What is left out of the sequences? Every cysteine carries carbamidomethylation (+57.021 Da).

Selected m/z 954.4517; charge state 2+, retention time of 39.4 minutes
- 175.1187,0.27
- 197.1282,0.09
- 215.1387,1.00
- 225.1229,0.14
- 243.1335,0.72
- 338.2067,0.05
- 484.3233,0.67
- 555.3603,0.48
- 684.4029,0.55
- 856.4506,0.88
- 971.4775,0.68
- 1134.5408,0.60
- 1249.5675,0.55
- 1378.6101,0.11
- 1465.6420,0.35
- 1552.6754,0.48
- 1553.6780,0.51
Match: ELLSSQ[Deamidated]DYDGDEAPVIR, probability 99%
Mods: deamidation on Q6; Molecular formula: C81H126N20O33; Error: +4.8 ppm; Bonds covered: 12 of 16; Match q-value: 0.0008
Assignments: 175.1187 y1; 197.1282 internal PV; 215.1387 a2; 225.1229 b2-H2O; 243.1335 b2; 338.2067 b3-H2O; 484.3233 y4; 555.3603 y5; 684.4029 y6; 856.4506 y8; 971.4775 y9; 1134.5408 y10; 1249.5675 y11; 1378.6101 y12; 1465.6420 y13; 1552.6754 y14; 1553.6780 y14 M+1

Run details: Proteins were proteolysed with trypsin. Recorded on Q Exactive HF.